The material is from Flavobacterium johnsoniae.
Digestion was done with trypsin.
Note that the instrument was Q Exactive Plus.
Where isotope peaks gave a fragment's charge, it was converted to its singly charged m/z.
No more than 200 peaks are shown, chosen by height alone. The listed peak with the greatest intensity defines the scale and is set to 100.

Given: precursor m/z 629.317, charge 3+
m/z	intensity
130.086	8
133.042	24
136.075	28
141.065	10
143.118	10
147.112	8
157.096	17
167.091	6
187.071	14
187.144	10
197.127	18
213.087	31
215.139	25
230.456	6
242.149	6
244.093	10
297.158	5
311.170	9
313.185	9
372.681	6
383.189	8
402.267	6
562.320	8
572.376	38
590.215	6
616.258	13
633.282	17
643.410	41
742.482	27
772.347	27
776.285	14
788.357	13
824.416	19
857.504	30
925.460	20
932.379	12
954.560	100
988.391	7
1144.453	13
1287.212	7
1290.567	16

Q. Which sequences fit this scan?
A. GVADKDDAC(cam)PDVAGLAALK - very high, 99%

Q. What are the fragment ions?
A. 954.56 = y(10); 643.41 = y(7); 572.38 = y(6); 213.09 = internal PD; 857.50 = y(9); 742.48 = y(8); 772.35 = b(8); 133.04 = immonium C(cam); 157.10 = b(2); 187.07 = internal AD; 1144.45 = b(11); 932.38 = b(9); 313.19 = internal AGLA; 383.19 = internal PDVA; 130.09 = y(1)-NH3; 147.11 = y(1); 402.27 = y(4); 242.15 = internal AGL

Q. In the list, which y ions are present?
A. y1, y4, y6, y7, y8, y9 and y10.